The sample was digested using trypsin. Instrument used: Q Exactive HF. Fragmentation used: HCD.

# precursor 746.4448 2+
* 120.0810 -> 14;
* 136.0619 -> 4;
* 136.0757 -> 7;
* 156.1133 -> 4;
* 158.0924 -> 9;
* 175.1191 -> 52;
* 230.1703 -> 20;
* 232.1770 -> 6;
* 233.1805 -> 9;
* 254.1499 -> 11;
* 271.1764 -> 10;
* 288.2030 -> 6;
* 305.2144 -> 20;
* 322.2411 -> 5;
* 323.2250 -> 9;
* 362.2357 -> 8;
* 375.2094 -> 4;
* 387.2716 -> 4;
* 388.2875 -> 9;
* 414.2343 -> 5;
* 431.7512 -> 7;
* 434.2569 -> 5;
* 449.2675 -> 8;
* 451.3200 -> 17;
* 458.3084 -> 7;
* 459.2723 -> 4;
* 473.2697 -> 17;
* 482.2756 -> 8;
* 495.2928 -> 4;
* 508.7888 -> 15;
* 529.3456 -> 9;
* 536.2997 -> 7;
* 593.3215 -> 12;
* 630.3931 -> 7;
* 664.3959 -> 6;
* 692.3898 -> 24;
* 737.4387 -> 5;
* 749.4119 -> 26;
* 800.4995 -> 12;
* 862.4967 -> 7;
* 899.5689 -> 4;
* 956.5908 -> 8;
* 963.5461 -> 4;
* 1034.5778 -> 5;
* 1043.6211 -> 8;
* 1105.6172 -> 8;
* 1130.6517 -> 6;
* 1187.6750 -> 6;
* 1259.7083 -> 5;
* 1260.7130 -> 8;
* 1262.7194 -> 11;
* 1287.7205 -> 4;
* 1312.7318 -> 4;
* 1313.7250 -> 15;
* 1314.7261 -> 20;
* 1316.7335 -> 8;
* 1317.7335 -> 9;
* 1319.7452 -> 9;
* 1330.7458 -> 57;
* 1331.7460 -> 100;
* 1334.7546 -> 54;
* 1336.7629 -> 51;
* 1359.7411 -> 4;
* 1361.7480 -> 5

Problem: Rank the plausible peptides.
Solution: (+304.21)-GSSGVGLTAAVLR
Confidence: very high
Other candidates: n/a

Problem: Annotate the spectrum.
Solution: 158.0924 y1-NH3, 175.1191 y1, 271.1764 y2-NH3, 288.2030 y2, 305.2144 intact tag, 362.2357 b1, 387.2716 y3, 449.2675 b2, 458.3084 y4, 529.3456 y5, 536.2997 b3, 593.3215 b4, 630.3931 y6, 664.3959 a5, 692.3898 b5, 737.4387 precursor-H2O²⁺, 749.4119 b6, 800.4995 y8, 862.4967 b7, 899.5689 y9, 956.5908 y10, 963.5461 b8, 1034.5778 b9, 1043.6211 y11, 1105.6172 b10, 1130.6517 y12

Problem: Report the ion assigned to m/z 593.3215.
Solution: What appears at m/z 593.3215 is b4, namely the first 4 residues (GSSG), charge 1+.

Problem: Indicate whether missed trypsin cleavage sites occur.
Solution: None were missed.